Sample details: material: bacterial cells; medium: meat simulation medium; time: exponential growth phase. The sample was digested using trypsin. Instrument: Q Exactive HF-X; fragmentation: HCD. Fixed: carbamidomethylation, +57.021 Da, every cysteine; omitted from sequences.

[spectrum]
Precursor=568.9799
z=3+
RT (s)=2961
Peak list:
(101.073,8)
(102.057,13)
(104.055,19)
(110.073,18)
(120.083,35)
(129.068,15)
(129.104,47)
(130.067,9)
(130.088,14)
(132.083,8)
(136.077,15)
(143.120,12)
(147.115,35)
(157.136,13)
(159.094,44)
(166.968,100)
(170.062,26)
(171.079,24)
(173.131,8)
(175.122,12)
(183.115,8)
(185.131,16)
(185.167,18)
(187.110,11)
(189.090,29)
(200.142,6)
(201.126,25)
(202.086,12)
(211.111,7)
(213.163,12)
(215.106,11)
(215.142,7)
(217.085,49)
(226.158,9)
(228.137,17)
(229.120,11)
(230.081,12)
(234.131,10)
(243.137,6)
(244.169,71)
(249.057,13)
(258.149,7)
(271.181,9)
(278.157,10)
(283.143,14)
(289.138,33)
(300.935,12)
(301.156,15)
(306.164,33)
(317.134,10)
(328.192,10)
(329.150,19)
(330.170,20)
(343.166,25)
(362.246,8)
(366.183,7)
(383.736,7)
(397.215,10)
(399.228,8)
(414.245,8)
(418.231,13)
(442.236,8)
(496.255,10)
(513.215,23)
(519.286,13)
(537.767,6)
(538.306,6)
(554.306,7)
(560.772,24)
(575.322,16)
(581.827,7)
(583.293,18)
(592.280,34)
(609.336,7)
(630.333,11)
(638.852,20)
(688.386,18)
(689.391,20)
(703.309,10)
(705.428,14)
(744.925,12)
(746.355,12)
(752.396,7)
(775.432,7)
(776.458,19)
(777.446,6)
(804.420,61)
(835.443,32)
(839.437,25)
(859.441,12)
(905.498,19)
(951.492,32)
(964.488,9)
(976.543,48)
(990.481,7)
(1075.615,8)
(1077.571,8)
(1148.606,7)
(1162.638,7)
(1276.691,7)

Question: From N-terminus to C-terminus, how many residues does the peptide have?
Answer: It has 16 residues.

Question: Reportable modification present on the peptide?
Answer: No, none.

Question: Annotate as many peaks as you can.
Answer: y1 +K 147.115; y3 +SK 362.246; y6 +TEL 705.428; y7 +A 776.458; y8 +E 905.498; y9 +A 976.543; y10 +V 1075.615; y10++ 538.306; y11 +S 1162.638; y11++ 581.827; y12 +N 1276.691; y12++ 638.852; y13++ +V 688.386; y14++ +L 744.925; b2 +TD 217.085; b3 +L 330.170; y1-H2O 129.104; y1-NH3 130.088; y12-NH3++ 630.333; a2 189.090; SVA internal 258.149; VNS-H2O internal 283.143; VNS internal 301.156; DLV internal 328.192; DLVN internal 442.236; imm. E 102.057

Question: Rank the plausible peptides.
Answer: TDLVNSVAEATELSKK, probability 99%

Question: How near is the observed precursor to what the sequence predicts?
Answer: The theoretical m/z is 568.9720, which gives an error of +13.9 ppm.

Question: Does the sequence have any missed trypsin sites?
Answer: 1; cleavage was missed after K15.